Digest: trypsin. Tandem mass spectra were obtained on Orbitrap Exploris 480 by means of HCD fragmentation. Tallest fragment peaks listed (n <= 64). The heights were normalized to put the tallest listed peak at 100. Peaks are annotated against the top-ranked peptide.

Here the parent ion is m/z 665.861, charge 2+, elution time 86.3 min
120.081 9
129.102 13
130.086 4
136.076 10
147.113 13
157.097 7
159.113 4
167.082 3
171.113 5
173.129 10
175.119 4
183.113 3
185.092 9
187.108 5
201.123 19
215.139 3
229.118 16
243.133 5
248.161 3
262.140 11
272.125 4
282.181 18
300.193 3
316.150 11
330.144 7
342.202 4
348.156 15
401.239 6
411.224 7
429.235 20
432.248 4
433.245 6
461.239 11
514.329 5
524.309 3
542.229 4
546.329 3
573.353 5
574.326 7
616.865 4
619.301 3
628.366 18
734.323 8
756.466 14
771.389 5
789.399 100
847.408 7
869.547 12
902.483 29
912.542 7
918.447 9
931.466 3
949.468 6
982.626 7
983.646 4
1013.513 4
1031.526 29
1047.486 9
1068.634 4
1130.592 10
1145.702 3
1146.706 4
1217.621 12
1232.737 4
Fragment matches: y1 147.113, y2 248.161, y7 789.399, y8 902.483, y9 1031.526, y10 1130.592, y11 1217.621, b2 201.123, b3 300.193, b4 429.235, y1-H2O 129.102, y1-NH3 130.086, y7-H2O 771.389, y9-H2O 1013.513, b2-H2O 183.113, b3-H2O 282.181, b4-H2O 411.224, b5-H2O 524.309, a2 173.129, a4 401.239, internal SV-CO 159.113, internal SV 187.108, internal EL-CO 215.139, internal VE 229.118, internal EL 243.133, internal SVE 316.150, internal VEL 342.202
Rank 1: LSVELPTDEVTK
Posterior probability: 99%
Competing matches: nothing close
Modified residues: none
Theoretical neutral mass: 1329.7028 Da
Matched intensity: 59%
Backbone bonds with an ion: 7 of 11
Observed mass: 1329.707 Da
Stretches of unproven order: P6-V10